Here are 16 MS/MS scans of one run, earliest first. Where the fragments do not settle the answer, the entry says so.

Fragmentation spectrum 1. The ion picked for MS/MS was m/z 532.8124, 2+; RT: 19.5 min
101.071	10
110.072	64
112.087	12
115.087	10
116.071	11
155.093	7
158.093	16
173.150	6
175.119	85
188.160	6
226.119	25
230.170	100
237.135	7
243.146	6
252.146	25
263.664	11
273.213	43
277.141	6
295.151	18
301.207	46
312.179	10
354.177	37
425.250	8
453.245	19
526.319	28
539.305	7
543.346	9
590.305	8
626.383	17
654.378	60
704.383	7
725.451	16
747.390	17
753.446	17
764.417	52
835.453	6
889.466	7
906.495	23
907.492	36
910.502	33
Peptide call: [TMT6plex]-APQQVHR
Confidence in the match: very high, 99%
Chemical formula: C43[13C]4H78N15[15N]O12
Protein: Adenylosuccinate lyase (Adsl, P54822)
Observed mass: 1063.610 Da
Ions assigned:
tag ion 230.170
y1 175.119
Imm-H 110.072
b4 654.378
y6 764.417
b1 301.207
a1 273.213
int PQQ 354.177
b3 526.319
int PQ 226.119
int PQQV 453.245
y2-17 295.151
a4 626.383
b5 753.446
y6-17 747.390
a5 725.451
y1-17 158.093
Imm-R-17 112.087
y2 312.179
Imm-Q 101.071
int PQQVH 590.305
int VH 237.135
y4 539.305

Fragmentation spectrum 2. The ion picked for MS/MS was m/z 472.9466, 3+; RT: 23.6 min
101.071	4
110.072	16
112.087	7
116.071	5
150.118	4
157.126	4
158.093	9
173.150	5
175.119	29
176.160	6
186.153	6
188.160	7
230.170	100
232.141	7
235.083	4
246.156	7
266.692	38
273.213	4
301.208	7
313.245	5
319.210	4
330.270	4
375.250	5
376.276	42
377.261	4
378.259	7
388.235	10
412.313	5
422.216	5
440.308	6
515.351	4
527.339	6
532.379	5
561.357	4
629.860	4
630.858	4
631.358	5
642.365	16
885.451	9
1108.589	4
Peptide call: [TMT6plex]-PLSDQDK[TMT6plex]R
Confidence in the match: moderate, 75%
Observed mass: 1415.818 Da
Ions assigned:
tag ion 230.170
y2^2+ 266.692
y1 175.119
b4 642.365
y4^2+ 388.235
b6 885.451
y1-17 158.093
Imm-R-17 112.087
b2 440.308
b3 527.339
a2 412.313
y2 532.379
y2-17 515.351
Imm-Q 101.071

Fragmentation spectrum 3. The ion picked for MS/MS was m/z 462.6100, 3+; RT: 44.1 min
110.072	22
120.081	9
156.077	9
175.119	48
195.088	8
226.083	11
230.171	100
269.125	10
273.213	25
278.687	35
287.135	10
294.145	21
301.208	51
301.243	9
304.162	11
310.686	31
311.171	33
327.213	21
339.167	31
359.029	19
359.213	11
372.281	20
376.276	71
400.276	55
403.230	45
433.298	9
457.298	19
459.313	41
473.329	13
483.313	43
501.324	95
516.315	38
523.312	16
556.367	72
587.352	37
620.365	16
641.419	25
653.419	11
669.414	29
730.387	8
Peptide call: [TMT6plex]-AVTPAPPM[Oxidation]K[TMT6plex]
Confidence in the match: high, 90%
Chemical formula: C57[13C]8H110N12[15N]2O16S
Protein: NADH dehydrogenase [ubiquinone] 1 alpha subcomplex subunit 7 (Ndufa7, Q9Z1P6)
Observed mass: 1384.808 Da
Ions assigned:
tag ion 230.171
b3 501.324
y3-64 556.367
y1 376.276
b2 400.276
b1 301.208
b3-18 483.313
y2-64 459.313
y3-64^2+ 278.687
y3^2+ 310.686
b5 669.414
a1 273.213
a5 641.419
y4-64^2+ 327.213
a2 372.281
y3 620.365
y2 523.312
a3 473.329
y4^2+ 359.213
y4-64 653.419

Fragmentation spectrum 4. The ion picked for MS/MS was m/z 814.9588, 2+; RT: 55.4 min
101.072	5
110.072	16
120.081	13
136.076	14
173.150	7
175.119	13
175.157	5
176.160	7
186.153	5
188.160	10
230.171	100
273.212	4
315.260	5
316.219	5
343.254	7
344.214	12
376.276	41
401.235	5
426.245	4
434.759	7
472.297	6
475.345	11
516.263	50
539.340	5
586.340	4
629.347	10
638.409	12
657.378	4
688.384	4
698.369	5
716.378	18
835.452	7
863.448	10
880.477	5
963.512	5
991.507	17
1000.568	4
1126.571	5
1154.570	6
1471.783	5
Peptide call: [TMT6plex]-NGDLSFQYVK[TMT6plex]
Confidence in the match: very high, 99%
Chemical formula: C69[13C]8H119N15[15N]2O21
Protein: Glucosamine-6-phosphate deaminase 1 (Gnpda1, O88958)
Observed mass: 1627.903 Da
Ions assigned:
tag ion 230.171
b3 516.263
y1 376.276
b5 716.378
b7 991.507
Imm-Y 136.076
Imm-F 120.081
b1 344.214
y3 638.409
y2 475.345
b6 863.448
b4 629.347
a6 835.452
b8 1154.570
a1 316.219
a7 963.512
b5-18 698.369
b2 401.235
Imm-Q 101.072
a8 1126.571
y6 1000.568
a5 688.384

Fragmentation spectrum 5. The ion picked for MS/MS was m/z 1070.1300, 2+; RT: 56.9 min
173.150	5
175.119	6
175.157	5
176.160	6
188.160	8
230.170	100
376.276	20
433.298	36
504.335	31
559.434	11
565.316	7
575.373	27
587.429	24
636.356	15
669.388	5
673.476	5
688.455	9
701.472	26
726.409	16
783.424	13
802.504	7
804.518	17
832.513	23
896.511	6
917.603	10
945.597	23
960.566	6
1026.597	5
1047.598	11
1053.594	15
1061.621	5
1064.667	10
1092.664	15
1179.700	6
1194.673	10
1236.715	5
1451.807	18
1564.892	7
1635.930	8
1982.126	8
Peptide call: [TMT6plex]-K[TMT6plex]NMLFSGTNIAAGK[TMT6plex]
Confidence in the match: high, 90%
Chemical formula: C87[13C]12H166N21[15N]3O25S
Observed mass: 2138.245 Da
Ions assigned:
tag ion 230.170
y2 433.298
y3 504.335
y4 575.373
b2 701.472
b1 587.429
b4 945.597
b3 832.513
y1 376.276
b9 1451.807
a3 804.518
b9^2+ 726.409
b5 1092.664
y9 1047.598
a1 559.434
a5 1064.667
a4 917.603
y10 1194.673
y5 688.455
b11 1635.930
b10 1564.892
y6 802.504
y8 960.566
b6 1179.700
b7 1236.715
parent-17^2+ 1061.621
a2 673.476
b8^2+ 669.388

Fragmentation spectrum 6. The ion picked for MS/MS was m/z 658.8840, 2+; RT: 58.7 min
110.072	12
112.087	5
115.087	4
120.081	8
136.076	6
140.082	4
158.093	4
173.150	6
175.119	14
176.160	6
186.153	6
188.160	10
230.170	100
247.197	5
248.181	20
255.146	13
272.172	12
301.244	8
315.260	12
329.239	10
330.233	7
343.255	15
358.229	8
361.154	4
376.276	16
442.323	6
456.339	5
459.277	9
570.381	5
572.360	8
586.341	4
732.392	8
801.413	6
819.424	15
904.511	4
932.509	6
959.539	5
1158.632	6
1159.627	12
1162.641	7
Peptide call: [TMT6plex]-QTLC[Carbamidomethyl]SLLPR
Confidence in the match: very high, 99%
Chemical formula: C54[13C]4H102N15[15N]O16S
Protein: Phosphorylase b kinase regulatory subunit beta (Phkb, Q7TSH2)
Observed mass: 1315.753 Da
Ions assigned:
tag ion 230.170
b5 819.424
y1 175.119
y2-17 255.146
y2 272.172
b2 459.277
b3 572.360
b4 732.392
b1 358.229
a1 330.233
b6 932.509
b5-18 801.413
y8 959.539
Imm-R-17 112.087
y1-17 158.093
a6 904.511
int LC[Carbamidomethyl]S 361.154

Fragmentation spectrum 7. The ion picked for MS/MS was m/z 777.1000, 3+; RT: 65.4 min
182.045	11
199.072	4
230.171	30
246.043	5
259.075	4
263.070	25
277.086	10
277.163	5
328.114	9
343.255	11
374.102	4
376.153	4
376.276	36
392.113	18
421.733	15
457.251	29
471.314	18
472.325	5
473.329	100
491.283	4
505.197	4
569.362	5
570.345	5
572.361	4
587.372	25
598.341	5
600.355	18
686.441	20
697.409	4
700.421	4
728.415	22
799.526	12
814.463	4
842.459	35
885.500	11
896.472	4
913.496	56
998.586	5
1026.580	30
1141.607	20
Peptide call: [TMT6plex]-LQEQNAIDM[Oxidation]EIIVNPK[TMT6plex]
Confidence in the match: very high, 99%
Chemical formula: C96[13C]8H175N23[15N]2O32S
Protein: UTP--glucose-1-phosphate uridylyltransferase (Ugp2, Q91ZJ5)
Observed mass: 2328.278 Da
Ions assigned:
y2 473.329
b6 913.496
y1 376.276
b5 842.459
tag ion 230.171
b7 1026.580
int DM[Oxidation] 263.070
y3 587.372
b4 728.415
y4 686.441
b8 1141.607
b3 600.355
b2 471.314
int DM[Oxidation]E 392.113
y5 799.526
b1 343.255
a6 885.500
int M[Oxidation]E 277.086
a7 998.586
y3-17 570.345
y3-18 569.362
int M[Oxidation]E-18 259.075
int IDM[Oxidation] 376.153
int DM[Oxidation]E-18 374.102
int IDM[Oxidation]E 505.197
a4 700.421
a5 814.463
a3 572.361
b6-17 896.472

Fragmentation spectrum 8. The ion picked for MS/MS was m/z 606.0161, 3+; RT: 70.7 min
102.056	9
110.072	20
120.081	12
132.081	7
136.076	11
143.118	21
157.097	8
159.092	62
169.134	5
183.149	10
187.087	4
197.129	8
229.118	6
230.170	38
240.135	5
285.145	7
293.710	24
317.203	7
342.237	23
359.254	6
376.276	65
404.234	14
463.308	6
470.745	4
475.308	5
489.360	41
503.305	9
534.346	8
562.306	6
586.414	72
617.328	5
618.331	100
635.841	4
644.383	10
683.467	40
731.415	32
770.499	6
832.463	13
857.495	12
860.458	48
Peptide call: [TMT6plex]-SSVDLEWSPPLK[TMT6plex]
Confidence in the match: very high, 99%
Chemical formula: C78[13C]8H136N16[15N]2O24
Protein: Titin (Ttn, A2ASS6)
Observed mass: 1815.026 Da
Ions assigned:
b4 618.331
y3 586.414
y1 376.276
Imm-W 159.092
b6 860.458
y2 489.360
y4 683.467
tag ion 230.170
b5 731.415
y3^2+ 293.710
y4^2+ 342.237
b2 404.234
a6 832.463
b3 503.305
Imm-E 102.056
b1 317.203
y1-17 359.254
y5 770.499
int DL 229.118
a3 475.308

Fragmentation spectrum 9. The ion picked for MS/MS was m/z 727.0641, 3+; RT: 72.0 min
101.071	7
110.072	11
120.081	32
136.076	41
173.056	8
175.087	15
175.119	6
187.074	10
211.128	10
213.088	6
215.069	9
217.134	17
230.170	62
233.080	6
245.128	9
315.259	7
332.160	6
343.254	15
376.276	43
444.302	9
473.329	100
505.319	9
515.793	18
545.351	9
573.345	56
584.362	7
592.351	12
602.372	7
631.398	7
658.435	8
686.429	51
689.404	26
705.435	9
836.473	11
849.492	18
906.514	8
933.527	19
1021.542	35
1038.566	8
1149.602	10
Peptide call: [TMT6plex]-LTELYGDQPPFSEPK[TMT6plex]
Confidence in the match: very high, 99%
Chemical formula: C95[13C]8H157N19[15N]2O30
Observed mass: 2178.170 Da
Ions assigned:
y2 473.329
tag ion 230.170
b3 573.345
b4 686.429
y1 376.276
Imm-Y 136.076
b7 1021.542
Imm-F 120.081
y4 689.404
y6 933.527
y7^2+ 515.793
b5 849.492
int PF-28 217.134
b1 343.254
y5 836.473
b8 1149.602
a3 545.351
int PF 245.128
b2 444.302
a4 658.435
int GD 173.056
b6 906.514
Imm-Q 101.071
a1 315.259
y3 602.372
y3-18 584.362
int PFS 332.160

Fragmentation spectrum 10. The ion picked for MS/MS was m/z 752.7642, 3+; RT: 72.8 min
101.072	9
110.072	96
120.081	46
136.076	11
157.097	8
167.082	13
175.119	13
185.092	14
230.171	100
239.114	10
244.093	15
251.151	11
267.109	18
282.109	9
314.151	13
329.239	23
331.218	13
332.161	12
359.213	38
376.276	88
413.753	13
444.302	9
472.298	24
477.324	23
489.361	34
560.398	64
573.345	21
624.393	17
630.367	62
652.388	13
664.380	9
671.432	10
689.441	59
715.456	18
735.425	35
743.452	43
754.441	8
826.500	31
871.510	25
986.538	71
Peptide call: [TMT6plex]-EITGIQDPSFLHEALK[TMT6plex]
Confidence in the match: very high, 99%
Chemical formula: C97[13C]8H168N22[15N]2O30
Protein: Ubiquitin carboxyl-terminal hydrolase 28 (Usp28, Q5I043)
Observed mass: 2255.271 Da
Ions assigned:
tag ion 230.171
Imm-H 110.072
y1 376.276
b7 986.538
y3 560.398
b4 630.367
y4 689.441
Imm-F 120.081
b5 743.452
b1 359.213
y2 489.361
y5 826.500
b6 871.510
b2 472.298
b3 573.345
int HE 267.109
a5 715.456
int QD 244.093
int PS 185.092
y5^2+ 413.753
a1 331.218
int PS-18 167.082
int PSF-18 314.151
int PSF 332.161
int LH 251.151
y4-18 671.432
int HE-28 239.114
Imm-Q 101.072
a2 444.302
int PS-28 157.097

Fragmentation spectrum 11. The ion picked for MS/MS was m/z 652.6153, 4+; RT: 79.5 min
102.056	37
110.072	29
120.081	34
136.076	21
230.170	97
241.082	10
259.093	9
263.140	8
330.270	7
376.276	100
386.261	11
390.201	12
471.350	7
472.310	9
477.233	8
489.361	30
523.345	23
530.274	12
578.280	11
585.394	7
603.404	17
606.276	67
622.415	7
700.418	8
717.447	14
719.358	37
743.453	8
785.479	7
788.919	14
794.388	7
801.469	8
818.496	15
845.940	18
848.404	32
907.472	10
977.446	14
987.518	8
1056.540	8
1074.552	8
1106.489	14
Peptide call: [TMT6plex]-C[Carbamidomethyl]SELEEELK[TMT6plex]NVTNNLK[TMT6plex]
Confidence in the match: very high, 99%
Chemical formula: C103[13C]12H194N25[15N]3O37S
Protein: Tropomyosin alpha-3 chain (Tpm3, P21107)
Observed mass: 2606.432 Da
Ions assigned:
y1 376.276
tag ion 230.170
b3 606.276
Imm-E 102.056
b4 719.358
b5 848.404
y2 489.361
b10^2+ 845.940
y3 603.404
y5 818.496
y4 717.447
b9^2+ 788.919
b7 1106.489
b6 977.446
b1 390.201
a3 578.280
int EE-18 241.082
int K[TMT6plex]N 472.310
int EE 259.093
b2 477.233
y4-17 700.418
y5-17 801.469
y3-18 585.394
y2-18 471.350
Another precursor seems to contribute: [TMT6plex]-LGLTEEDSVYVFK[TMT6plex] (3+, m/z 653.37): y2 523.345, y3 622.415, b5 743.453, y4 785.479, b7 987.518, b8 1074.552

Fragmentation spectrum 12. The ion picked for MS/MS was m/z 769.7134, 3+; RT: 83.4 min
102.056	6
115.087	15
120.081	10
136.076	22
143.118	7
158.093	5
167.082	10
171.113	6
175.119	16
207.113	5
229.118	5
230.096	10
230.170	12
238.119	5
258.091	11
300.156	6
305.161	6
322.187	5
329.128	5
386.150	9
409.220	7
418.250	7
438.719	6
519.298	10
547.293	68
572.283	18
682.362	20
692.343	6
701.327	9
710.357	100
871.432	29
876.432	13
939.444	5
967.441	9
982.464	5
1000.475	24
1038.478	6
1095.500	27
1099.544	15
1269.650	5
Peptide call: [TMT6plex]-STEYPC[Carbamidomethyl]AGLVEGLEYSFR
Confidence in the match: very high, 99%
Chemical formula: C100[13C]4H156N23[15N]O33S
Protein: Titin (Ttn, A2ASS6)
Observed mass: 2306.118 Da
Ions assigned:
b4 710.357
b3 547.293
y7 871.432
b8 1095.500
y8 1000.475
Imm-Y 136.076
a4 682.362
y4 572.283
y1 175.119
y9 1099.544
tag ion 230.170
int PC[Carbamidomethyl] 258.091
a3 519.298
Imm-F 120.081
int PC[Carbamidomethyl]-28 230.096
y5 701.327
b6 967.441
int PC[Carbamidomethyl]AG 386.150
y3 409.220
b2 418.250
int GL-28 143.118
b7 1038.478
b4-18 692.343
int EGL 300.156
y2-17 305.161
int GL 171.113
Imm-E 102.056
y1-17 158.093
y8-18 982.464
y2 322.187
int PC[Carbamidomethyl]A 329.128
int VE 229.118
y11 1269.650
a6 939.444

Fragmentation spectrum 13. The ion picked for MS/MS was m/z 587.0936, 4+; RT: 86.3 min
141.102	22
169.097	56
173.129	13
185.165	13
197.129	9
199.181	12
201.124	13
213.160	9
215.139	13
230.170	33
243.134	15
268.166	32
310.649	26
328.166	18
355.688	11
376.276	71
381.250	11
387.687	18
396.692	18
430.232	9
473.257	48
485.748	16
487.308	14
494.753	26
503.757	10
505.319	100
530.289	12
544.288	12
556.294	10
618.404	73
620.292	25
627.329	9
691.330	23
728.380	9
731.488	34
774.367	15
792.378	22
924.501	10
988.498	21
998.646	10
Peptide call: [TMT6plex]-ENM[Oxidation]ATLTVLEPAVIIEK[TMT6plex]
Confidence in the match: very high, 99%
Chemical formula: C99[13C]8H183N21[15N]2O32S
Protein: Titin (Ttn, A2ASS6)
Observed mass: 2344.345 Da
Ions assigned:
y2 505.319
y3 618.404
y1 376.276
int PA 169.097
b2 473.257
y4 731.488
tag ion 230.170
int PAV 268.166
b3 620.292
b4 691.330
b5 792.378
int PA-28 141.102
b7-18 988.498
b5-18 774.367
int LE 243.134
y2-18 487.308
int TL 215.139
int TV-28 173.129
int VL-28 185.165
int TV 201.124
int PAVI 381.250
y7 998.646
b3-64 556.294
b5-64 728.380
int TL-18 197.129
int VL 213.160
b4-64 627.329

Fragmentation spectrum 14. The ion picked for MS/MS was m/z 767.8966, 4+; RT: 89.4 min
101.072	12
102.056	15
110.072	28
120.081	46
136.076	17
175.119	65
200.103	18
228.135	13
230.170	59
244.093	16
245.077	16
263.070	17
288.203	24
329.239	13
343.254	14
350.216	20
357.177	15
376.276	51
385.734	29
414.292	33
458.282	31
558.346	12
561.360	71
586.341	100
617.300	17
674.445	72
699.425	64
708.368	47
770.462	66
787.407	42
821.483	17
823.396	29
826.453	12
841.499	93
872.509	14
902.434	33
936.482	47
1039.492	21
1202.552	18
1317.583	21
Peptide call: [TMT6plex]-VEQIAAIAQELNELDYHDAVNVNDR
Confidence in the match: very high, 99%
Chemical formula: C129[13C]4H211N36[15N]O46
Protein: Alpha-actinin-2 (Actn2, Q9JI91)
Observed mass: 3067.557 Da
Ions assigned:
b3 586.341
b6 841.499
b5 770.462
y1 175.119
b4 699.425
tag ion 230.170
y7 787.407
y8 902.434
b2 458.282
Imm-H 110.072
y9 1039.492
y11 1317.583
int AQ 200.103
y10 1202.552
Imm-Y 136.076
y5 617.300
int NE 244.093
int ELN 357.177
Imm-E 102.056
int LN 228.135
b1 329.239
a3 558.346
Imm-Q 101.072

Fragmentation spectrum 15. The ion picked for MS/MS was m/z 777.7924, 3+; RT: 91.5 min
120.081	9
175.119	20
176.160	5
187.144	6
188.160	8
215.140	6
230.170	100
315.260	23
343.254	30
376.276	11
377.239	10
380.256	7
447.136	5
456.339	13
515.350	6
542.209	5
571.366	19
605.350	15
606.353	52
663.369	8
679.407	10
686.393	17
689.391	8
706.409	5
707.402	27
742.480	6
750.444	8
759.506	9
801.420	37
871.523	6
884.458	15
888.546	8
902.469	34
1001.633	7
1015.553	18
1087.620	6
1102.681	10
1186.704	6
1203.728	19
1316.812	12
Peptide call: [TMT6plex]-ILDDDTIITTLENLK[TMT6plex]R
Confidence in the match: very high, 99%
Chemical formula: C97[13C]8H181N23[15N]2O33
Protein: Cytoplasmic dynein 1 heavy chain 1 (Dync1h1, Q9JHU4)
Observed mass: 2330.355 Da
Ions assigned:
tag ion 230.170
b5 801.420
b6 902.469
b1 343.254
a1 315.260
y1 175.119
y8 1203.728
b3 571.366
b7 1015.553
b4 686.393
b6-18 884.458
b2 456.339
y9 1316.812
y7 1102.681
y4 759.506
y5 888.546
y4^2+ 380.256
y6 1001.633
y4-17 742.480
y8-17 1186.704
int TI 215.140
int TI-28 187.144
y2-17 515.350
y5-17 871.523
int DDDT 447.136

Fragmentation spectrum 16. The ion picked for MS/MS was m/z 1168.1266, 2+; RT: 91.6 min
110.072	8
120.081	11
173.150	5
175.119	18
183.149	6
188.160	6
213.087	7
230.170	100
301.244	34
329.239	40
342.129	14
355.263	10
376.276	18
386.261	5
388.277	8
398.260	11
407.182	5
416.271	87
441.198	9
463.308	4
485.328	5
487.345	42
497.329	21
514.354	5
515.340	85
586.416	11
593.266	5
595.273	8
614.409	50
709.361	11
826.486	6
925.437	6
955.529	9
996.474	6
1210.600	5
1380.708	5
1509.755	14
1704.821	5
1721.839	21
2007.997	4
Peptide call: [TMT6plex]-VSVVPDEVATIASEVNSFSR
Confidence in the match: very high, 99%
Chemical formula: C99[13C]4H168N25[15N]O35
Protein: FAD synthase (Flad1, Q8R123)
Observed mass: 2334.239 Da
Ions assigned:
tag ion 230.170
b2 416.271
b3 515.340
b4 614.409
a3 487.345
b1 329.239
a1 301.244
y16 1721.839
b3-18 497.329
y1 175.119
int PDE 342.129
y14 1509.755
Imm-F 120.081
a4 586.416
y6 709.361
b2-18 398.260
int VPDE 441.198
b7 955.529
a2 388.277
int PD 213.087
y9 996.474
b6 826.486
y8 925.437
y5-17 593.266
y11 1210.600
y16-17 1704.821
y13 1380.708

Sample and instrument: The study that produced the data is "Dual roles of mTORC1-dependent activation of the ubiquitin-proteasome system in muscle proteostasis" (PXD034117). The sample was taken from Mus musculus. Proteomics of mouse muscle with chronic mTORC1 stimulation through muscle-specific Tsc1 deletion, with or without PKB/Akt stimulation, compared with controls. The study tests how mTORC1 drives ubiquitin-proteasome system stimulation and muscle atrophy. Sample conditions: material: skeletal muscle. Digested with trypsin. Tandem mass spectra were obtained on Q Exactive HF.